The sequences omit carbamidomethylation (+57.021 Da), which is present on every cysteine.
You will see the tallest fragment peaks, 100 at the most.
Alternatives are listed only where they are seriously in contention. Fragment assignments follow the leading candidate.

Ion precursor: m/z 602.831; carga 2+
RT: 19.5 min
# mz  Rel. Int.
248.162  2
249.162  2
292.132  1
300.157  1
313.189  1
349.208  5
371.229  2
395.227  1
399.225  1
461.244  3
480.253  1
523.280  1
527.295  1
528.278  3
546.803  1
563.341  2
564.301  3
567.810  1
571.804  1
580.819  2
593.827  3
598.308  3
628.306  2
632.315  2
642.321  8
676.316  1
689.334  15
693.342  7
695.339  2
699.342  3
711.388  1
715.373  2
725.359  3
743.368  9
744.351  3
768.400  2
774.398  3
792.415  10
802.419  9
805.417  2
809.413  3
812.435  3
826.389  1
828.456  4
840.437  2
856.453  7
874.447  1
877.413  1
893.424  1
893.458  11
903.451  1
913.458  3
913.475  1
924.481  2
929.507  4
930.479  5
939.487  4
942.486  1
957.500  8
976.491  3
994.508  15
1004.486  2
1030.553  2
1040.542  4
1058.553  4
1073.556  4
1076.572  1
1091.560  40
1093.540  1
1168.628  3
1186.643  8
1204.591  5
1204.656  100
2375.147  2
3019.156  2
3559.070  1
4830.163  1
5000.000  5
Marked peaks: 1204.656 -> parent, 743.368 -> b7, 642.321 -> b6, 957.500 -> b9, 856.453 -> b8, 349.208 -> y3, 828.456 -> a8, 939.487 -> b9-H2O, 1040.542 -> b10-H2O, 1058.553 -> b10, 929.507 -> a9, 593.827 -> parent-H2O++, 725.359 -> b7-H2O, 715.373 -> a7, 248.162 -> y2, 563.341 -> y5, 1030.553 -> a10, 523.280 -> y9-NH3++, 527.295 -> b5
Proposed sequence: AADRLDTLTTK (99%)
Formula: C50H89N15O19
Theoretical neutral mass: 1203.6459 Da
Intensity explained: 44%
Bonds covered: 6 of 10
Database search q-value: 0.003
Neutral mass: 1203.647 Da
Further peaks fit a co-eluting peptide: IYQIGGSNAQR/2 at m/z 603.82, with 632.315 -> y6, 689.334 -> y7, 802.419 -> y8, 930.479 -> y9, 1093.540 -> y10

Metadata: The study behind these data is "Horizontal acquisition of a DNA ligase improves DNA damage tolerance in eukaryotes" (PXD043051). Material from Adineta vaga was analysed. Conditions of this sample: material: whole animal soluble protein extract. Enzyme used for proteolysis: trypsin. Instrument for these spectra: timsTOF Pro.